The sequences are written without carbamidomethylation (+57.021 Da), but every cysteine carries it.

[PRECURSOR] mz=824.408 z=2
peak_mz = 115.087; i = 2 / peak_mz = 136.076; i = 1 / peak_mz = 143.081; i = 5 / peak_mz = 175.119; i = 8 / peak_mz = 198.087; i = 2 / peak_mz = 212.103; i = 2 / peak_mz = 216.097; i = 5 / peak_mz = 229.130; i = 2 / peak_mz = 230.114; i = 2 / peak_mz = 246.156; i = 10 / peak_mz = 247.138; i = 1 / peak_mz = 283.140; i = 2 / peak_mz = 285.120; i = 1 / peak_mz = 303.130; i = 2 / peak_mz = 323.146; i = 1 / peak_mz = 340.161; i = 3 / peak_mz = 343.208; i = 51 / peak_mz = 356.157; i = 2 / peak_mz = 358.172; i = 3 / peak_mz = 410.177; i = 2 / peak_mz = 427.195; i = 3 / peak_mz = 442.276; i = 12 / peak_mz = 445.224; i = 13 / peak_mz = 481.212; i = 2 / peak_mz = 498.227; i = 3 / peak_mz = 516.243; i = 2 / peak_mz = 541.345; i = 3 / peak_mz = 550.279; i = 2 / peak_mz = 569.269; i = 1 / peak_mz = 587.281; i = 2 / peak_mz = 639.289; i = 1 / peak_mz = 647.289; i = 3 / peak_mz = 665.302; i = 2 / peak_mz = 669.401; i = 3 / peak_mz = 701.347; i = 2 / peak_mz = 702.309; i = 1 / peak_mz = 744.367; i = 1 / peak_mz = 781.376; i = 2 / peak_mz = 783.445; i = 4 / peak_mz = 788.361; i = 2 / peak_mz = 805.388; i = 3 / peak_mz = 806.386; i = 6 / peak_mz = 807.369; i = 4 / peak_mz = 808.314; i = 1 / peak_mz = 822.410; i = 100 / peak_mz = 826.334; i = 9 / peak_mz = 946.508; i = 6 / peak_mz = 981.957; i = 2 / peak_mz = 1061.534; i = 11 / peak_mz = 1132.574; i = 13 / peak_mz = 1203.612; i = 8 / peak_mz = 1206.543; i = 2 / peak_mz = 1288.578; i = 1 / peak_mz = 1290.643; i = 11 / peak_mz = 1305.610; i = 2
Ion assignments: y1 +R 175.119; y2 +A 246.156; y3 +P 343.208; y4 +V 442.276; y5 +V 541.345; y6 +Q 669.401; y7 +N 783.445; y8 +Y 946.508; y9 +D 1061.534; y10 +A 1132.574; y11 +A 1203.612; y12 +S 1290.643; b2 +AA 143.081; b3 +S 230.114; b4 +Q 358.172; b6 +SA 516.243; b7 +A 587.281; b8 +D 702.309; b12 1206.543; b13 +V 1305.610; y2-NH3 229.130; y13-NH3++ 701.347; y14-H2O++ 744.367; b3-H2O 212.103; b4-H2O 340.161; b5-H2O 427.195; b6-H2O 498.227; b7-H2O 569.269; b13-NH3 1288.578; a2 115.087; int. SQ-H2O 198.087; int. SQ 216.097; int. SQS-H2O 285.120; int. SQS 303.130; immonium Y 136.076
Rank 1: AASQSAADYNQVVPAR
Estimated confidence: 0.99
Modified residues: none | Elemental formula: C69H110N22O25 | Matched intensity: 54% | Organism: Rattus norvegicus

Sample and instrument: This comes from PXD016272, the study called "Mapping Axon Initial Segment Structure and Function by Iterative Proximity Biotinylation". The sample was taken from Rattus norvegicus. Recorded for this sample: strain: Sprague-Dawley; material: primary hippocampal neurons; extract: streptavidin pull-down of biotinylated proteins. Peptides were generated by digestion with trypsin. The peptide ions were fragmented by HCD.